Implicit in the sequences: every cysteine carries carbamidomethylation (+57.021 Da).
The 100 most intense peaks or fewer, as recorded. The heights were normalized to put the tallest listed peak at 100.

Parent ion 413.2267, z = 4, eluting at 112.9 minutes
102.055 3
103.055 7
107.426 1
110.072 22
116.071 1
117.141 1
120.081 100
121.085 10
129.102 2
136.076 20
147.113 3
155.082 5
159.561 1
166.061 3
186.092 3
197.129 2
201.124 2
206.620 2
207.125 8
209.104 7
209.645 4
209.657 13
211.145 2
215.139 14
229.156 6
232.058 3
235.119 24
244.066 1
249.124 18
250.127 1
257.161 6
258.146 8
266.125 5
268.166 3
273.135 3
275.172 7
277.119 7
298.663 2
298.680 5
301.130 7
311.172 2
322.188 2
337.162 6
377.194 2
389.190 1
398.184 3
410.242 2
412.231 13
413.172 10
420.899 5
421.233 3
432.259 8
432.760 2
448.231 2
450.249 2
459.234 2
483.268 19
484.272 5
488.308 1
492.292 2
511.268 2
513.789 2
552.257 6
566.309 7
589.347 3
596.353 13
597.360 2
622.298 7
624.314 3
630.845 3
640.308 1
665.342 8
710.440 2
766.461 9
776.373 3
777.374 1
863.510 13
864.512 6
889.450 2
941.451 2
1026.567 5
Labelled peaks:
147.113  y1 +K
275.172  y2 +Q
206.620  y3++ +H
483.268  y4 +A
596.353  y5 +L
298.680  y5++
766.461  y7 +GL
863.510  y8 +P
432.259  y8++
1026.567  y9 +Y
513.789  y9++
630.845  y11++ +PH
420.899  y11+++
277.119  b2 +FE
624.314  b5 +LPH
941.451  b8 +YPG
129.102  y1-H2O
257.161  y2-H2O
258.146  y2-NH3
249.124  a2
155.082  int PG
207.125  int PH-CO
209.104  int AH
211.145  int LP
235.119  int PH
266.125  int HQ
268.166  int PGL
273.135  int HY-CO
301.130  int HY
322.188  int LAH
337.162  int AHQ
398.184  int PHY
450.249  int LAHQ
511.268  int LPHY
552.257  int PHYPG
589.347  int PGLLAH
665.342  int PHYPGL
102.055  Imm-E
110.072  Imm-H
120.081  Imm-F
136.076  Imm-Y
121.085  Imm-F iso1
250.127  a2 iso1
421.233  y11+++ iso1
432.760  y8++ iso1
484.272  y4 iso1
597.360  y5 iso1
864.512  y8 iso1
Candidates:
  FELPHYPGLLAHQK: 0.99
PTMs: none | Theoretical neutral mass: 1648.8726 Da | Precursor error: +3.1 ppm | Bond coverage: 11 of 13 | Order not fixed by the main ion series: F1-E2, P4-H5

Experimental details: Sample origin: Homo sapiens. Sample conditions: material: stimulated saliva; extract: LysC and trypsin digest; method: nano-LC C18 reversed phase, Q Exactive HF, top12 DDA HCD. Fragmentation = HCD.